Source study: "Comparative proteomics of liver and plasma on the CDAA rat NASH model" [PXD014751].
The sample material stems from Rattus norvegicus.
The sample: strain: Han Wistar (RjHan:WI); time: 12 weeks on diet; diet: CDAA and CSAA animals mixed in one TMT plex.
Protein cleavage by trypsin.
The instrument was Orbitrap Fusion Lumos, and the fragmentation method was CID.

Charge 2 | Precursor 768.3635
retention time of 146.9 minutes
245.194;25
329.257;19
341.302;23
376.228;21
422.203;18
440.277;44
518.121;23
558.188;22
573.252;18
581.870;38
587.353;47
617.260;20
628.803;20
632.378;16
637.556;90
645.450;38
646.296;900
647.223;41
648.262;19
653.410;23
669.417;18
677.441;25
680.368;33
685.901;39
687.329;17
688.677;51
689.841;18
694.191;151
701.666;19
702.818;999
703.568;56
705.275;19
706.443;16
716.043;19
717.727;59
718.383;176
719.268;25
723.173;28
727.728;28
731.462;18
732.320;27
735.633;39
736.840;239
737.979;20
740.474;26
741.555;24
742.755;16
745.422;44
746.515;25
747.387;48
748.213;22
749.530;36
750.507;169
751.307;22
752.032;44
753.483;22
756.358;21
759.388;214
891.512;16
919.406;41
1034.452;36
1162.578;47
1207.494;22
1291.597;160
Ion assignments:
* 759.388 = b5
* 919.406 = b6
* 1034.452 = b7
* 245.194 = y2
* 1207.494 = y10
Proposed sequence: (+229.16)-VNDSNC(+57.02)DQELL
Assignment confidence: 0.90
Modified residues: a TMT 6/10/11-plex tag on the N-terminus and carbamidomethylation on C6 | Chemical formula: C59[13C]4H103N16[15N]O25S | Calculated monoisotopic mass: 1534.7136 Da | Explained intensity: 7% | Backbone bonds with an ion: 5 of 10 | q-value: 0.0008 | Specificity: one end was not made by the enzyme